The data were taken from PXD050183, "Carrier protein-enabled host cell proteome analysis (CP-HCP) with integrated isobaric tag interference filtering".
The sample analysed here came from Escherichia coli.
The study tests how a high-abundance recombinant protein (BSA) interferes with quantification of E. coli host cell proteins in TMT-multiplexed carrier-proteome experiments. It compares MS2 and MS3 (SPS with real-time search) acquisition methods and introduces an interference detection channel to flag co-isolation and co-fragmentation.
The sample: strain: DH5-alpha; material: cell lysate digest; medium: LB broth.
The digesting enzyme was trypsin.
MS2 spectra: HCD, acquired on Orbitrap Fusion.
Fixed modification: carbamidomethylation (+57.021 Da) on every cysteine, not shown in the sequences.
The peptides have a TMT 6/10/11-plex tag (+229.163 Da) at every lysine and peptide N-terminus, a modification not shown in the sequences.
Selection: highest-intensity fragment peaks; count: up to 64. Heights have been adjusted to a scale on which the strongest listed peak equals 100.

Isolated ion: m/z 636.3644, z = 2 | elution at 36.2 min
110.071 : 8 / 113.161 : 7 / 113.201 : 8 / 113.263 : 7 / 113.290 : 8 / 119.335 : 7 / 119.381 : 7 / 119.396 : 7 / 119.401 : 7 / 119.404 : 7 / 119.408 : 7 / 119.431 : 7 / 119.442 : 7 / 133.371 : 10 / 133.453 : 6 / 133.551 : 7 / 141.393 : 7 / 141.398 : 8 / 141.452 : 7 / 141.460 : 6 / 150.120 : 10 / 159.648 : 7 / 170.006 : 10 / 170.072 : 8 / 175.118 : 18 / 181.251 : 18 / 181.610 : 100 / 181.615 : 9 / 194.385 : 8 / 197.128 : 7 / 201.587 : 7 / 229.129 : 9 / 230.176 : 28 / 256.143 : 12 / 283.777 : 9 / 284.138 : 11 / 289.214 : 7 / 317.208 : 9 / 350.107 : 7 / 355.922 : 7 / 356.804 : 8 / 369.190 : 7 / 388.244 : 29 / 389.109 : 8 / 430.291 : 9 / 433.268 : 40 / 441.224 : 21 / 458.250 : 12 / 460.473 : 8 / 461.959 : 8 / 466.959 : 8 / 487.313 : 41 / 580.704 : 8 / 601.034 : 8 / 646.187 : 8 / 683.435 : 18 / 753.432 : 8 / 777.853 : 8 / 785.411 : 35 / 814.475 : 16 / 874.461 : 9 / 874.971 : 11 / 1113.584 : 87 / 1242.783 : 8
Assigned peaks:
175.12,y1
289.21,a1
317.21,b1
388.24,b2
441.22,y3-NH3
458.25,y3
487.31,b3
683.44,b5
785.41,y6
814.48,b6
Peptide: SAVPVMPWR
P(correct): 0.98
Modifications: only the fixed ones
Chemical formula: C56[13C]4H95N14[15N]O13S
Calculated mass: 1270.7059 Da
Precursor error: +6.6 ppm
Intensity explained: 24%
Bond coverage: 6 of 8
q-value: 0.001
Protein: Protein CreA (creA, P0AE93)
Position in protein: 148-156
Species: Escherichia coli
Neutral mass: 1270.714 Da
Order not fixed by the main ion series: P4-V5, P7-W8